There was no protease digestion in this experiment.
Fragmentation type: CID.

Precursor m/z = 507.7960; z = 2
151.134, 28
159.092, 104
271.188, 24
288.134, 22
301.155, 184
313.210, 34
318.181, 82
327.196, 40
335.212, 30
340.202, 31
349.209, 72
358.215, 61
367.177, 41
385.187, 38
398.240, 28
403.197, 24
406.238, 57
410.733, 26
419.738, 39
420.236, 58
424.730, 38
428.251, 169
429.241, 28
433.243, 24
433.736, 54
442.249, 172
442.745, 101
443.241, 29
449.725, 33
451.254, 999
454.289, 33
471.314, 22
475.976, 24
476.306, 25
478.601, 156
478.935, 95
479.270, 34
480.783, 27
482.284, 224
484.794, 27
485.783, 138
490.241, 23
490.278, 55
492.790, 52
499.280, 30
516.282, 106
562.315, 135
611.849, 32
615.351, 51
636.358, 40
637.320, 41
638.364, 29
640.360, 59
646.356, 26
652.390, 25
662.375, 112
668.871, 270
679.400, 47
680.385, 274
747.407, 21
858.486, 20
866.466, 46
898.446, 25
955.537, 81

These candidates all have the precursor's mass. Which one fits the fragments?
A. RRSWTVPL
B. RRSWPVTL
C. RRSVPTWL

Option C: RRSVPTWL. Counting the matched b and y ions gives 4 for A, 4 for B and 7 for C.

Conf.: 99%
Labelled peaks: 159.092 (W immonium), 313.210 (b2), 318.181 (y2), 340.202 (b6-H2O²⁺), 349.209 (b6²⁺), 367.177 (int(PTW-H2O)), 385.187 (int(PTW)), 433.243 (b7-H2O²⁺), 433.736 (b7-NH3²⁺), 442.249 (b7²⁺), 482.284 (b4-NH3), 499.280 (p-NH3²⁺), 516.282 (y4), 615.351 (y5), 679.400 (b6-H2O), 680.385 (b6-NH3), 858.486 (y7), 866.466 (b7-NH3)